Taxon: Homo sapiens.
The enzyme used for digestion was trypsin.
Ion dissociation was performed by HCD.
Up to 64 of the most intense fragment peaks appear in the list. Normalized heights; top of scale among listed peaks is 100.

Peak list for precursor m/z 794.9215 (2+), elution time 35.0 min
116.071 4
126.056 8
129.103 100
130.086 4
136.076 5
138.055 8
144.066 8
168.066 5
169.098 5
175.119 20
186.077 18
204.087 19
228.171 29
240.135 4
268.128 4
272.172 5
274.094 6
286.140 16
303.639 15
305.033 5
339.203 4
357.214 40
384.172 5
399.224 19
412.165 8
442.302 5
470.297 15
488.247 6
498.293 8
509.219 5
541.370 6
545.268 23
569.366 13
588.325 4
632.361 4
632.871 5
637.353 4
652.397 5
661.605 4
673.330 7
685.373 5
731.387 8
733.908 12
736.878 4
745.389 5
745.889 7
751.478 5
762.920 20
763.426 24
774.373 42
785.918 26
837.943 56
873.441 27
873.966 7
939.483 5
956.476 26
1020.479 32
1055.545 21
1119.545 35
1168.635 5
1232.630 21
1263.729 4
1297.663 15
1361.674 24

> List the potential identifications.
VKEIVM(ox)VTQGPSER
How sure: 0.99

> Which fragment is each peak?
774.373,y7
357.214,b3
1119.545,y10
1020.479,y9
228.171,b2
873.441,y8
785.918,parent-H2O++
956.476,y9-CH4SO
763.426,parent-CH4SO++ 13C
1361.674,y12
545.268,y5
1055.545,y10-CH4SO
1232.630,y11
175.119,y1
762.920,parent-CH4SO++
470.297,b4
569.366,b5
745.889,y13++ 13C
673.330,y6
541.370,a5
488.247,y4
442.302,a4
1168.635,y11-CH4SO
745.389,y13++
339.203,b3-H2O
736.878,y13-NH3++

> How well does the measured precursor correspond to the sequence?
Against the calculated m/z of 794.9218, the error is -0.4 ppm.